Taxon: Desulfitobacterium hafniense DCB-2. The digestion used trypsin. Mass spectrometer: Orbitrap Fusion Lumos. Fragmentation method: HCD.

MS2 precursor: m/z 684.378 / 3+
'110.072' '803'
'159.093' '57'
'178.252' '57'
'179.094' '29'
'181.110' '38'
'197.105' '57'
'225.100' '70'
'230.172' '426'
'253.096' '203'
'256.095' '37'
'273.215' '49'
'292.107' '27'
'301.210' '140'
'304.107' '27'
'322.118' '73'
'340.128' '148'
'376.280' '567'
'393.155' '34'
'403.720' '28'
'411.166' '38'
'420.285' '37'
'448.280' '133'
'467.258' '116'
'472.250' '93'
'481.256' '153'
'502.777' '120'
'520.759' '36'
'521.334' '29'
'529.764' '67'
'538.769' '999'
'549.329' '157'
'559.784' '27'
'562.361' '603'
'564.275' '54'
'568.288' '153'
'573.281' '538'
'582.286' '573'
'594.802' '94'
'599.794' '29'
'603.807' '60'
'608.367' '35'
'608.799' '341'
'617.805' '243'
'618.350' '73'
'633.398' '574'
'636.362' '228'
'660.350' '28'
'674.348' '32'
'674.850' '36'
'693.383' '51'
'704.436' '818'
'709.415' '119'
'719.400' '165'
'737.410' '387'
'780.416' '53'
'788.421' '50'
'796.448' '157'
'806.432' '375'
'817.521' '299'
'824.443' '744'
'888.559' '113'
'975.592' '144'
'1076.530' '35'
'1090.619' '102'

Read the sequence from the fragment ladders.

Precursor at m/z 684.378 and 3+, hence neutral mass 2050.112 Da.

Reading from the C-terminal end, the y series starts at water plus a proton (19.018):
y1 376.280: +357.262 = K(+229.16)
y2 562.361: +186.081 = W
y3 633.398: +71.037 = A
y4 704.436: +71.038 = A
y5 817.521: +113.085 = L/I
y6 888.559: +71.038 = A
y7 975.592: +87.033 = S
y8 1090.619: +115.027 = D
From the last y ion up to MH+: 960.50 = a gap of unknown composition

b ions, from the N-terminus, starting at a proton (1.007):
b1 301.210: +300.203 = A with the terminal +229.16
b2 448.280: +147.070 = F
b3 549.329: +101.049 = T
b4 636.362: +87.033 = S
b5 737.410: +101.048 = T
b6 824.443: +87.033 = S
b8 1076.530: +252.087 = a gap (could be D + H, in either order)

Given the precursor mass, the b ion at 824.443 and the y ion at 1090.619 break bonds that are 137.06 apart: H

Match: [TMT6plex]-AFTSTSHDSAIAAWK[TMT6plex], calculated mass 2050.089 Da. These steps cannot tell L from I.

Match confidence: 99%
What each peak is:
| m/z | ion |
|---|---|
| 110.072 | Imm-H |
| 159.093 | Imm-W |
| 197.105 | internal SH-CO |
| 225.100 | internal SH |
| 230.172 | tag ion |
| 253.096 | internal HD |
| 273.215 | a1 |
| 301.210 | b1 |
| 322.118 | internal SHD-H2O |
| 340.128 | internal SHD |
| 376.280 | y1 |
| 411.166 | internal HDSA |
| 420.285 | a2 |
| 448.280 | b2 |
| 472.250 | b7-H2O++ |
| 481.256 | b7++ |
| 521.334 | a3 |
| 529.764 | b8-H2O++ |
| 538.769 | b8++ |
| 549.329 | b3 |
| 562.361 | y2 |
| 573.281 | b9-H2O++ |
| 582.286 | b9++ |
| 608.367 | a4 |
| 608.799 | b10-H2O++ |
| 617.805 | b10++ |
| 618.350 | b4-H2O |
| 633.398 | y3 |
| 636.362 | b4 |
| 674.348 | b11++ |
| 674.850 | b11++ iso1 |
| 704.436 | y4 |
| 709.415 | a5 |
| 719.400 | b5-H2O |
| 737.410 | b5 |
| 796.448 | a6 |
| 806.432 | b6-H2O |
| 817.521 | y5 |
| 824.443 | b6 |
| 888.559 | y6 |
| 975.592 | y7 |
| 1076.530 | b8 |
| 1090.619 | y8 |